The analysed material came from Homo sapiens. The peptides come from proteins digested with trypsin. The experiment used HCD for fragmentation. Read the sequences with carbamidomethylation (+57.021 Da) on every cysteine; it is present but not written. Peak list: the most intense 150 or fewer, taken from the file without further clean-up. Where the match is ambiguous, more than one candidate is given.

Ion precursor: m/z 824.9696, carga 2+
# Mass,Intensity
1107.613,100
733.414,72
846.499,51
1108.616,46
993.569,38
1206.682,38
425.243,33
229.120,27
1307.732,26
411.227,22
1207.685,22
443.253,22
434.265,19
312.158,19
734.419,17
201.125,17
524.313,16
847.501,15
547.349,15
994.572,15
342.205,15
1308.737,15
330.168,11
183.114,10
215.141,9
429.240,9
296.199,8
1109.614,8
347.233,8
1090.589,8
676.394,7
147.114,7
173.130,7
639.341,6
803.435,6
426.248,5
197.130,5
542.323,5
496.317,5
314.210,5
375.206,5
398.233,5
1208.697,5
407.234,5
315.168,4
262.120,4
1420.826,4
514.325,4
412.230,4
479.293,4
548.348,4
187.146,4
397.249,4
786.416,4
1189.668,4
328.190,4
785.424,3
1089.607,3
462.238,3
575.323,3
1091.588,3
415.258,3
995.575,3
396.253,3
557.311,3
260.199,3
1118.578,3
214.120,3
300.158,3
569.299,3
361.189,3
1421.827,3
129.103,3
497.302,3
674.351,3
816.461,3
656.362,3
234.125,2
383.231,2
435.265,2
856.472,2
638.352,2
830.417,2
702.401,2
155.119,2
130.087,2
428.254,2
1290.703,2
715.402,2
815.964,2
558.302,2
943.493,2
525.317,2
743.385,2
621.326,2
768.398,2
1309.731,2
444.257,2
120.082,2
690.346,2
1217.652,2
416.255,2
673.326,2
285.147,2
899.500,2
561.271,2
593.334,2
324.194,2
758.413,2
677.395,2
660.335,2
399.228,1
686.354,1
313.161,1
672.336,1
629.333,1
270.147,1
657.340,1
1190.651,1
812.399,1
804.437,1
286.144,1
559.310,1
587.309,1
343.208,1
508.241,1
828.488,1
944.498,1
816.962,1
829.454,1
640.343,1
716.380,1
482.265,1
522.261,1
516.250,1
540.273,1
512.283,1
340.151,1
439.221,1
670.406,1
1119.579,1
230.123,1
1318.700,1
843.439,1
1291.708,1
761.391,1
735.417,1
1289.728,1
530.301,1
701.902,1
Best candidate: LDLTVNFIGELSSIK
Match confidence: 0.99
Molecular formula: C75H125N17O24 | Share of listed intensity explained: 84% | Bonds covered: 13 of 14 | Protein: Dynein axonemal assembly factor 11 (DNAAF11, Q86X45) | Measured neutral mass: 1647.925 Da | Order taken from the database: L1-D2
Peak assignments: imm(F) 120.082 | y1-18 129.103 | y1-17 130.087 | y1 147.114 | internal LT-28 187.146 | internal LT-18 197.130 | a2 201.125 | internal VN 214.120 | internal LT 215.141 | b2 229.120 | b2 M+1 230.123 | internal NF-28 234.125 | y2 260.199 | internal NF 262.120 | internal IGE 300.158 | internal DLT-18 312.158 | internal DLT-18 M+1 313.161 | a3 314.210 | internal TVN 315.168 | b3-18 324.194 | internal DLT 330.168 | b3 342.205 | b3 M+1 343.208 | y3 347.233 | internal VNF 361.189 | internal NFI 375.206 | a4 415.258 | y4-18 416.255 | b4-18 425.243 | b4-18 M+1 426.248 | internal LTVN 428.254 | internal DLTV 429.240 | y4 434.265 | y4 M+1 435.265 | b4 443.253 | b4 M+1 444.257 | internal TVNF 462.238 | a5 514.325 | b5-18 524.313 | b5-18 M+1 525.317 | b5 542.323 | y5 547.349 | y5 M+1 548.348 | b6-18 638.352 | b6-17 639.341 | b6-17 M+1 640.343 | b6 656.362 | y6 676.394 | y6 M+1 677.395 | y13-18(2+) 701.902 | y13-17(2+) 702.401 | y7-18 715.402 | y7 733.414 | y7 M+1 734.419 | y7 M+2 735.417 | b7-18 785.424 | b7-17 786.416 | b7 803.435 | b7 M+1 804.437 | p-18(2+) 815.964 | p-17(2+) 816.461 | p-17(2+) M+1 816.962 | y8-18 828.488 | y8 846.499 | y8 M+1 847.501 | b8-17 899.500 | y9 993.569 | y9 M+1 994.572 | y9 M+2 995.575 | y10-18 1089.607 | y10-17 1090.589 | y10-17 M+1 1091.588 | y10 1107.613 | y10 M+1 1108.616 | y10 M+2 1109.614 | y11 1206.682 | y11 M+1 1207.685 | y11 M+2 1208.697 | y12-18 1289.728 | y12-17 1290.703 | y12-17 M+1 1291.708 | y12 1307.732 | y12 M+1 1308.737 | y12 M+2 1309.731 | y13 1420.826 | y13 M+1 1421.827